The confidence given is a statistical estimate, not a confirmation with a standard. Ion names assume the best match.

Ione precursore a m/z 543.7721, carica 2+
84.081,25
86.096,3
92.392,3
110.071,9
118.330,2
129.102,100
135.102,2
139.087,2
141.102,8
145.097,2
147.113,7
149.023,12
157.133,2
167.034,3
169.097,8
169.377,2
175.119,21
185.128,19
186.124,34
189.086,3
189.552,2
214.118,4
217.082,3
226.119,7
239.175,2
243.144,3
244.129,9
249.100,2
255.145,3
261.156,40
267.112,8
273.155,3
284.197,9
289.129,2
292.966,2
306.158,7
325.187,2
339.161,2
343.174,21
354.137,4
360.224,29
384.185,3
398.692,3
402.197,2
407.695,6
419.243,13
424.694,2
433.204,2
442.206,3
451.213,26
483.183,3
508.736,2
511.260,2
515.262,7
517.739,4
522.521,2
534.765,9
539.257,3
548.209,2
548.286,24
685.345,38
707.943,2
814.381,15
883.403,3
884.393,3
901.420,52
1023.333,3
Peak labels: 901.42 (y7), 685.35 (y5), 186.12 (b2), 451.21 (y7²⁺), 84.08 (imm K-NH3), 548.29 (y4), 343.17 (y5²⁺), 175.12 (y1), 814.38 (y6), 419.24 (y3), 534.77 (precursor-H2O²⁺), 110.07 (imm H), 169.10 (b2-NH3), 515.26 (y8²⁺), 306.16 (y2), 407.70 (y6²⁺), 398.69 (y6-H2O²⁺), 442.21 (y7-H2O²⁺), 273.16 (b3), 255.15 (b3-H2O), 539.26 (b5), 883.40 (y7-H2O), 217.08 (SE internal), 189.09 (SE-CO internal), 483.18 (SEHE internal), 86.10 (imm L/I), 884.39 (y7-NH3), 384.19 (b4-H2O), 511.26 (a5), 402.20 (b4), 289.13 (y2-NH3)
Ranking:
1. GKSEHEIMR (99%)
Elemental formula: C44H75N15O15S
Theoretical neutral mass: 1085.5288 Da
Explained intensity: 54%
Bonds covered: 8 of 8
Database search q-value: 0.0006
Organism: Helicobacter pylori
Residues the ladder does not order: none

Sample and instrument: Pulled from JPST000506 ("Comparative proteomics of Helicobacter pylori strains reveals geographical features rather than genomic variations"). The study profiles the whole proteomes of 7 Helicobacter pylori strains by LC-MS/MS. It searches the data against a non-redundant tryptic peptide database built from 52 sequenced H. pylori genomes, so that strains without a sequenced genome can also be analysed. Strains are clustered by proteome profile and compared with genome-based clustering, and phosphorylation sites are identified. Experimental condition: organism: Helicobacter pylori. Proteins were digested with trypsin.